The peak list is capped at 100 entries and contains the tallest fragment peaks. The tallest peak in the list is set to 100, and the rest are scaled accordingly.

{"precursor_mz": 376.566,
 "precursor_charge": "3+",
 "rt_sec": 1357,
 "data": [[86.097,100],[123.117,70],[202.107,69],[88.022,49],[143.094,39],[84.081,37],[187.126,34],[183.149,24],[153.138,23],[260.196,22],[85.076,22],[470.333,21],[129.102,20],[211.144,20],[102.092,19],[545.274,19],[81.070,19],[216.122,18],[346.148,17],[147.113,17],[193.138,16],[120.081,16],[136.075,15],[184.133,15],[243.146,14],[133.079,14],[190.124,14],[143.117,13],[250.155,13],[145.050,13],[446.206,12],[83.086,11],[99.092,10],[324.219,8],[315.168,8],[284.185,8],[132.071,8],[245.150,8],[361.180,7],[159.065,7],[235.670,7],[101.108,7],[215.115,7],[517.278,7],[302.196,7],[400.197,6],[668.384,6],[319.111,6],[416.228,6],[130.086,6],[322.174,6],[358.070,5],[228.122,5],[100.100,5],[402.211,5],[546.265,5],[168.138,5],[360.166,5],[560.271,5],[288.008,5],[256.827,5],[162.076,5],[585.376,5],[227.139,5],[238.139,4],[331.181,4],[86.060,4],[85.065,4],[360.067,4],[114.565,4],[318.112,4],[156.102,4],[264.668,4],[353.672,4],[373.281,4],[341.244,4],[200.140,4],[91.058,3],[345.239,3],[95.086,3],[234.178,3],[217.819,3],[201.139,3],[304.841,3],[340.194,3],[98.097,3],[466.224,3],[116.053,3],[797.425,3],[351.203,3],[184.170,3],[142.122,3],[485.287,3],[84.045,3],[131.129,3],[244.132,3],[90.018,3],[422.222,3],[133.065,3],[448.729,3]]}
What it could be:
* KAMDVLPILK 0.99
Mods: none | Chemical formula: C52H94N12O13S | Calculated mass: 1126.6784 Da | Share of listed intensity explained: 25% | Organism: Homo sapiens | Neutral mass: 1126.676 Da | Residues the ladder does not order: K1-A2
Fragment annotation: 147.113 (y1), 260.196 (y2), 373.281 (y3), 470.333 (y4), 235.670 (y4^2), 200.140 (b2), 331.181 (b3), 446.206 (b4), 545.274 (b5), 129.102 (y1-18), 130.086 (y1-17), 101.108 (a1), 517.278 (a5), 84.081 (Imm-K-17), 86.097 (Imm-L/I)

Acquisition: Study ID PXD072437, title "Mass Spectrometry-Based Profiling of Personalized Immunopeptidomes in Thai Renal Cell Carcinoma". Origin (species): Homo sapiens. Conditions of this sample: material: kidney tumour tissue; clinical group: renal cell carcinoma; extract: HLA class I immunopeptides (W6/32 immunoprecipitation); fraction: 6. Was there a digestion step? No, the peptides were measured without protease treatment. Analysis was carried out on Q Exactive HF.